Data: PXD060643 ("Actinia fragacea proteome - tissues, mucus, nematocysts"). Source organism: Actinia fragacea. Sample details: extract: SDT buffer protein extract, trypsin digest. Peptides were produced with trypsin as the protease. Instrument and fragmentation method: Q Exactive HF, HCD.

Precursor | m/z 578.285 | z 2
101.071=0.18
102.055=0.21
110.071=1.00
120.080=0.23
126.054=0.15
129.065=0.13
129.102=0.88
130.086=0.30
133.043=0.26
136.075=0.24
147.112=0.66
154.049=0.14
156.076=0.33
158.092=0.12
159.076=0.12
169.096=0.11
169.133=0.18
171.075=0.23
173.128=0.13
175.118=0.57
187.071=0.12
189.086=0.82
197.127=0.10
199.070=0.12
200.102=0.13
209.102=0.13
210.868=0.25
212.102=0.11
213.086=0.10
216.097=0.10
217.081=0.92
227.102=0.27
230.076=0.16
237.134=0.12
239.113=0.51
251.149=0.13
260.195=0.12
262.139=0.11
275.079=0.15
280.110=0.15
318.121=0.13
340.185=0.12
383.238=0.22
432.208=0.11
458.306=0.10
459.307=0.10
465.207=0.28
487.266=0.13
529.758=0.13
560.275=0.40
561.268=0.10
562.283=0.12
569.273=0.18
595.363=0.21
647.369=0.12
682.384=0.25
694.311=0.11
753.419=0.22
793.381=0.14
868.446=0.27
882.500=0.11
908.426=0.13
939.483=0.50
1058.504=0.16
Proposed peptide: SEADADALHVK
Chance of being right: 0.99
Modifications: none
Chemical formula: C48H78N14O19
Monoisotopic mass: 1154.5568 Da
Bond coverage: 6 of 10
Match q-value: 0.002
Precursor neutral mass: 1154.555 Da
Cleavage: one end was not made by the enzyme
Order not shown by the fragments: S1-E2, D6-L8, H9-V10
Peak identities: 102.055 = imm. E; 110.071 = imm. H; 129.102 = y1-H2O; 130.086 = y1-NH3; 147.112 = y1; 189.086 = a2; 199.070 = b2-H2O; 217.081 = b2; 383.238 = y3; 569.273 = precursor-H2O++; 682.384 = y6; 753.419 = y7; 868.446 = y8; 939.483 = y9